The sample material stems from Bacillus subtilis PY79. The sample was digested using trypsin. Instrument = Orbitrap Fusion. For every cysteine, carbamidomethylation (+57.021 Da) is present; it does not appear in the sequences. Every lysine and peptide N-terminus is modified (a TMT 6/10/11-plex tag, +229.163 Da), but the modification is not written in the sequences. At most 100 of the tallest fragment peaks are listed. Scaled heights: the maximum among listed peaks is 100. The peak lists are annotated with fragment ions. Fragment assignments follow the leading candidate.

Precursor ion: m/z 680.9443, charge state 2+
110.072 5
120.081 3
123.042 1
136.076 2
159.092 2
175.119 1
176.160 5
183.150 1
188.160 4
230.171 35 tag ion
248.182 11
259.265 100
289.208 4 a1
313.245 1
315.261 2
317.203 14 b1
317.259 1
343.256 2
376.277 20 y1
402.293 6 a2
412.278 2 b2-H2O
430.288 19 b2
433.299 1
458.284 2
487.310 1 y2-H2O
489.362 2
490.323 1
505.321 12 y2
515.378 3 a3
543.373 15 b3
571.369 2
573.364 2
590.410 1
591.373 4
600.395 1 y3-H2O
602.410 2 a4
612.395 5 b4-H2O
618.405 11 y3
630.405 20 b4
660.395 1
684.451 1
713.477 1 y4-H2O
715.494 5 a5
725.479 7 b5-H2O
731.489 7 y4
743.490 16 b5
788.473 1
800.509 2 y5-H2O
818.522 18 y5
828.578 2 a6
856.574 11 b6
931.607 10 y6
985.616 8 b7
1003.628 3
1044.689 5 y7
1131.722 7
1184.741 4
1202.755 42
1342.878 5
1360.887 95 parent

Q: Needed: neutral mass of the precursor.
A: 1359.874 Da, from (m/z − 1.00728) × 2.

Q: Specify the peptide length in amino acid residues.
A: A total of 8 residues.

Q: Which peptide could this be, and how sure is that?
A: SLLSLIEK (confident, 99%)

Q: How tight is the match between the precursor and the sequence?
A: The calculated value is m/z 680.9444, and the resulting error is -0.2 ppm.